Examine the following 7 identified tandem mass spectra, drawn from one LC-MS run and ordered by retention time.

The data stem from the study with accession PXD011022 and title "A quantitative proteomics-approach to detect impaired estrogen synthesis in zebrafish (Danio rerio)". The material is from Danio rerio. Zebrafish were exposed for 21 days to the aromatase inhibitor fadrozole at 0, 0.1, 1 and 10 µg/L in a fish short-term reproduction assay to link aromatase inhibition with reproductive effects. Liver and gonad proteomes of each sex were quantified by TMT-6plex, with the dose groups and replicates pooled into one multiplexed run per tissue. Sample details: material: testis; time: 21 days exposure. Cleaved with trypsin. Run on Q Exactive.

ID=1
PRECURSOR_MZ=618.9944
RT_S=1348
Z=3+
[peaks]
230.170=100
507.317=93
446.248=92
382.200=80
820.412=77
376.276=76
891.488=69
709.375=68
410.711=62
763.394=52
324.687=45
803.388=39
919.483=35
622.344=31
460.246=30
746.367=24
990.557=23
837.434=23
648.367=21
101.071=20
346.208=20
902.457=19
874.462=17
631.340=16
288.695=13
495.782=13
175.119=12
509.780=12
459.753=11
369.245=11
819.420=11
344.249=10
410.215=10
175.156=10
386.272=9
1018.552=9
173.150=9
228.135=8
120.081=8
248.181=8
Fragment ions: {"immonium Q": 101.071, "immonium F": 120.081, "int(VQ)": 228.135, "intact tag": 230.170, "b3²⁺": 324.687, "y1": 376.276, "b4²⁺": 382.200, "b1": 386.272, "y5-H2O²⁺": 410.215, "b5²⁺": 410.711, "y6-H2O²⁺": 459.753, "b6²⁺": 460.246, "y2": 507.317, "b7²⁺": 509.780, "y3": 622.344, "b3-NH3": 631.340, "b3": 648.367, "y4": 709.375, "b4-NH3": 746.367, "b4": 763.394, "b5-NH3": 803.388, "y5-H2O": 819.420, "b5": 820.412, "y5": 837.434, "a6": 891.488, "b6-NH3": 902.457, "b6": 919.483, "a7": 990.557, "b7": 1018.552}
Putative IDs:
1. [TMT6plex]-RFDDGVVQSDMK[TMT6plex] (very strong, 99%)
PTMs: a TMT 6/10/11-plex tag on the N-terminus and a TMT 6/10/11-plex tag on K12
Error: -5.3 ppm
Source protein: Heat shock cognate 71 kDa protein (hspa8, Q6NYR4)

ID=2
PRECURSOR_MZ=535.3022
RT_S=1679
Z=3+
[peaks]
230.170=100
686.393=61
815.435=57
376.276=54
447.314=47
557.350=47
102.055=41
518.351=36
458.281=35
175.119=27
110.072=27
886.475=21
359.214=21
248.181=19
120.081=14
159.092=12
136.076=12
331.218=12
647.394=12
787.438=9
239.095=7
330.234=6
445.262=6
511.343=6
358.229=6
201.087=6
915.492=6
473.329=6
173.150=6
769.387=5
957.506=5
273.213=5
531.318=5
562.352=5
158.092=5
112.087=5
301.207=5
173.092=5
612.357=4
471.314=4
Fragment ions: {"immonium E": 102.055, "int(EA-CO)": 173.092, "int(EA)": 201.087, "intact tag": 230.170, "a1": 331.218, "b1": 359.214, "y1": 376.276, "y2": 447.314, "b2": 458.281, "y3": 518.351, "b3": 557.350, "y4": 647.394, "b4": 686.393, "a5": 787.438, "b5": 815.435, "b6": 886.475, "b7": 957.506}
Putative IDs:
1. [TMT6plex]-EVVEEAAEAAK[TMT6plex] (very strong, 99%)
PTMs: a TMT 6/10/11-plex tag on the N-terminus and a TMT 6/10/11-plex tag on K11
Error: -1.4 ppm
Source protein: Prothymosin alpha (si:ch211-222l21.1, E7F290)

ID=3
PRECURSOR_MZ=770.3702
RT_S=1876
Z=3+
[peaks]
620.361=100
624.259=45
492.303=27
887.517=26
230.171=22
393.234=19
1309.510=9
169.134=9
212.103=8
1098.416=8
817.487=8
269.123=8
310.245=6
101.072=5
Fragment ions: {"immonium Q": 101.072, "int(PN)": 212.103, "intact tag": 230.171, "int(PNG)": 269.123, "b1": 393.234, "b2": 492.303, "b3": 620.361, "y5": 624.259, "b6": 887.517, "y10": 1098.416, "y12": 1309.510}
Putative IDs:
1. [TMT6plex]-YVQPVALPNGC[Carbamidomethyl]AADGTMC[Carbamidomethyl]R (strong, 90%)
PTMs: a TMT 6/10/11-plex tag on the N-terminus, carbamidomethylation on C11 and carbamidomethylation on C18
Error: -3.4 ppm

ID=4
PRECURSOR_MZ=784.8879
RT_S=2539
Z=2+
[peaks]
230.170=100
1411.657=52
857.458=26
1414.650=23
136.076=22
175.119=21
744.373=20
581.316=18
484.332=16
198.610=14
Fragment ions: {"immonium Y": 136.076, "y1": 175.119, "intact tag": 230.170, "b3": 581.316, "b4": 744.373, "b5": 857.458}
Putative IDs:
1. [TMT6plex]-TYSYLFSESSR (strong, 90%)
PTMs: a TMT 6/10/11-plex tag on the N-terminus
Error: -6.9 ppm
Source protein: Carboxylic ester hydrolase (cel.2, A0AB12XWH9)

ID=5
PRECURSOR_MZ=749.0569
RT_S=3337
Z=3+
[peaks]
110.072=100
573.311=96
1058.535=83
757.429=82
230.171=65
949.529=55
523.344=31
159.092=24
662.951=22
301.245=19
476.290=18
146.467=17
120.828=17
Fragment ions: {"immonium H": 110.072, "immonium W": 159.092, "intact tag": 230.171, "y2": 523.344, "b3": 573.311, "b5": 757.429, "y6": 949.529, "b7": 1058.535}
Putative IDs:
1. [TMT6plex]-IDDIAWDHTPNNTFK[TMT6plex] (strong, 90%)
PTMs: a TMT 6/10/11-plex tag on the N-terminus and a TMT 6/10/11-plex tag on K15
Error: -4.1 ppm
Source protein: Piwi-like protein 1 (piwil1, Q8UVX0)

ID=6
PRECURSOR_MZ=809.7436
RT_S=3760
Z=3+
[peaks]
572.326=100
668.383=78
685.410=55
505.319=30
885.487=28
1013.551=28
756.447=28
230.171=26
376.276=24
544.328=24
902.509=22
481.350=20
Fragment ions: {"intact tag": 230.171, "y1": 376.276, "y2": 505.319, "a3": 544.328, "b3": 572.326, "y3": 668.383, "b4": 685.410, "b5": 756.447, "b6": 885.487, "b7": 1013.551}
Putative IDs:
1. [TMT6plex]-VNEIAEQLESTNSDYEK[TMT6plex] (very strong, 99%)
PTMs: a TMT 6/10/11-plex tag on the N-terminus and a TMT 6/10/11-plex tag on K17
Error: -5.3 ppm
Source protein: 60 kDa heat shock protein, mitochondrial (hspd1, Q803B0)

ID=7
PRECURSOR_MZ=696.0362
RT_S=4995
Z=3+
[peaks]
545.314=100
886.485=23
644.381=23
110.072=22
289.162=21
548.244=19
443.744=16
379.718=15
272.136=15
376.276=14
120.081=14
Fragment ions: {"y2-NH3": 272.136, "y2": 289.162, "b3": 545.314, "y5": 548.244, "b4": 644.381, "b6": 886.485}
Putative IDs:
1. [TMT6plex]-ISDVNQVAQQLLGSDNR (strong, 90%)
PTMs: a TMT 6/10/11-plex tag on the N-terminus
Error: -7.2 ppm
Source protein: Spectrin beta chain (sptbn2, A0AB32TRJ9)